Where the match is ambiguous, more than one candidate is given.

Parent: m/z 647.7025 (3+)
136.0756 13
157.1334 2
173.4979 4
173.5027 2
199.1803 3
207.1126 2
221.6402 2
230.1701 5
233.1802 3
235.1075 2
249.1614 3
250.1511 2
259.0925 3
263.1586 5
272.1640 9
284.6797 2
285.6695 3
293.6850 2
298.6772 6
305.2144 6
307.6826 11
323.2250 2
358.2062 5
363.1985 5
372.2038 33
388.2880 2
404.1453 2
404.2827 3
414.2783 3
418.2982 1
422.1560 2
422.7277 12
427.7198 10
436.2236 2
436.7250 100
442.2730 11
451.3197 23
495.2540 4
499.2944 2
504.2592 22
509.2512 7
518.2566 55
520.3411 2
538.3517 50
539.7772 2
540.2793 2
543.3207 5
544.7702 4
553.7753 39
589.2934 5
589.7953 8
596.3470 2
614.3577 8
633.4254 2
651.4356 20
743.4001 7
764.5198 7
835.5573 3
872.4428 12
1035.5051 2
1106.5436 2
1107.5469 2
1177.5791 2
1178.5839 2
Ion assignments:
y1	451.3197
y2	538.3517
y3	651.4356
y4	764.5198
y5	835.5573
b1	442.2730
b1^2	221.6402
b2	543.3207
b2^2	272.1640
b3	614.3577
b3^2	307.6826
b4	743.4001
b4^2	372.2038
b5	872.4428
b5^2	436.7250
b6	1035.5051
b6^2	518.2566
b7	1106.5436
b7^2	553.7753
b8	1177.5791
b8^2	589.2934
y2-H2O	520.3411
y3-H2O	633.4254
b2-H2O^2	263.1586
b3-H2O	596.3470
b3-H2O^2	298.6772
b4-H2O^2	363.1985
b5-H2O^2	427.7198
b6-H2O^2	509.2512
b7-H2O^2	544.7702
a1	414.2783
int. YA-CO	207.1126
int. YA	235.1075
int. EE	259.0925
int. EEY-H2O	404.1453
int. EEY	422.1560
immonium Y	136.0756
intact tag	305.2144
b7 M+1	1107.5469
b8 M+1	1178.5839
Top hit: [+304.2071]-HTAEEYAALLSK[+304.2071]
Probability correct: 99%
Mods: a TMTpro tag on the N-terminus and a TMTpro tag on K12
Molecular formula: C75[13C]14H143N17[15N]4O26
Calculated mass: 1940.0864 Da
Precursor error: -0.4 ppm
Matched intensity: 83%

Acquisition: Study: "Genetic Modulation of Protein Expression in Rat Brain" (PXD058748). Material from Rattus norvegicus was analysed. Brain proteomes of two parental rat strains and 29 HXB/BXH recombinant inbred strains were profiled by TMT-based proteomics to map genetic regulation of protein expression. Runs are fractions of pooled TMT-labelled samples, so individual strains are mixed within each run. Experimental condition: material: whole brain. For digestion, trypsin was used. The instrument was Orbitrap Fusion, and the fragmentation method was HCD.